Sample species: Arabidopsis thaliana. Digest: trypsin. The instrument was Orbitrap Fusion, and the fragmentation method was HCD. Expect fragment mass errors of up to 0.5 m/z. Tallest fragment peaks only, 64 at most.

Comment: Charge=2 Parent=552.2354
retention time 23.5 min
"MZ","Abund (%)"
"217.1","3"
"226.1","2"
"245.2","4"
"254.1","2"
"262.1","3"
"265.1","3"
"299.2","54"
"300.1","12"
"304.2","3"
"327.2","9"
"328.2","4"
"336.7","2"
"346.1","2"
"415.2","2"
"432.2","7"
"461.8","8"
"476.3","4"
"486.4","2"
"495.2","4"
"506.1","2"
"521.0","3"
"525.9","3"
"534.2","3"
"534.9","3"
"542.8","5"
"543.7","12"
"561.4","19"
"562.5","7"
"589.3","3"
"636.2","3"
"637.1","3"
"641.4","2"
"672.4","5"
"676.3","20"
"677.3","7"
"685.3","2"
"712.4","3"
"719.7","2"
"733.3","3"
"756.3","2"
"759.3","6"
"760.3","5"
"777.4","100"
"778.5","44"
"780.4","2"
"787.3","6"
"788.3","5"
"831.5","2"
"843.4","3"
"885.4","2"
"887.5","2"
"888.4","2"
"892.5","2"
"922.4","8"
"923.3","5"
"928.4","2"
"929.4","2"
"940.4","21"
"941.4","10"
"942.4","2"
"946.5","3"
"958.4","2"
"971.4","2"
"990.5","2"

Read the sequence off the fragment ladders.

A precursor at m/z 552.2354 with charge 2+ means a neutral mass of 1102.456 Da.

y ladder from the C-terminus, baseline water + proton = 19.018:
y2 304.2: +285.2 = a gap (could be E + R, or V + W, in either order)
y3 432.2: +128.0 = K/Q
y4 561.4: +129.2 = E
y5 676.3: +114.9 = D
y6 777.4: +101.1 = T
y7 940.4: +163.0 = Y
End of the y ladder to MH+: 163.1 = Y

b series, N-terminal residue first, counted from a proton (1.007):
b2 327.2: +326.2 = a gap consistent with Y + Y
b? 672.4: +345.2 = an unresolved gap
b? 929.4: +257.0 = a gap (could be A + W, or E + K/Q, or R + T, in either order)
What remains between the final b ion and the whole peptide (MH+, less water)? 156.1 = R

b 929.4 plus y 304.2 differs from the neutral mass plus two protons by 129.1 = E

The matched peptide is YYTDEQER, calculated mass 1102.457 Da. These steps cannot tell K from Q.

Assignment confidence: 0.99
Fragment ions:
- 777.4: y6
- 299.2: a2
- 778.5: y6 isotope
- 940.4: y7
- 676.3: y5
- 561.4: y4
- 941.4: y7 isotope
- 327.2: b2
- 461.8: y7-H2O++
- 922.4: y7-H2O
- 677.3: y5 isotope
- 432.2: y3
- 562.5: y4 isotope
- 759.3: y6-H2O
- 672.4: b5
- 923.3: y7-H2O isotope
- 304.2: y2
- 929.4: b7